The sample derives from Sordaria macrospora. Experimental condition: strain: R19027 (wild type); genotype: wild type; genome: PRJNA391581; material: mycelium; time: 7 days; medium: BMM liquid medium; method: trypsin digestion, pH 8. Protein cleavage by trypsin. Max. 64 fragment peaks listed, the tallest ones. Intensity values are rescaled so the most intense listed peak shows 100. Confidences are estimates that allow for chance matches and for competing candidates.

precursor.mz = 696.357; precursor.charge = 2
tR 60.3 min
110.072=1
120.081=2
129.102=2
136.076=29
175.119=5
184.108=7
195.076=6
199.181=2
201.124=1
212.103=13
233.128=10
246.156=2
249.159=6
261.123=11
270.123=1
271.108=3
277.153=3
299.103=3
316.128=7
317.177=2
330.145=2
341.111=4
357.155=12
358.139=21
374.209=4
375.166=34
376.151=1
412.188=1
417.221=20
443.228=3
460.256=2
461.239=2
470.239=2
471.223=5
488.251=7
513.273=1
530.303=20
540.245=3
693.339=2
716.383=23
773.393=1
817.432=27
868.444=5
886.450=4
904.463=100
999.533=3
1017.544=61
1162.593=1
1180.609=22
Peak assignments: 175.119 y1; 246.156 y2; 417.221 y4; 530.303 y5; 716.383 y6; 817.432 y7; 904.463 y8; 1017.544 y9; 1180.609 y10; 212.103 b2; 375.166 b3; 488.251 b4; 513.273 y5-NH3; 886.450 y8-H2O; 999.533 y9-H2O; 1162.593 y10-H2O; 195.076 b2-NH3; 357.155 b3-H2O; 358.139 b3-NH3; 470.239 b4-H2O; 471.223 b4-NH3; 184.108 a2; 460.256 a4; 201.124 internal-LS; 233.128 internal-PY-CO; 249.159 internal-YL-CO; 261.123 internal-PY; 277.153 internal-YL; 374.209 internal-PYL; 461.239 internal-PYLS; 136.076 Imm-Y
Shortlist:
1. NPYLSTWLGNAR - 99%
PTMs: none; Explained intensity: 91%; Bonds covered: 9 of 11; Protein match: Glutaminase A (SMACR_02525, A0A8S8ZQD4); Taxon: Sordaria macrospora; Measured neutral mass: 1390.699 Da; Stretches of unproven order: N1-P2, G9-N10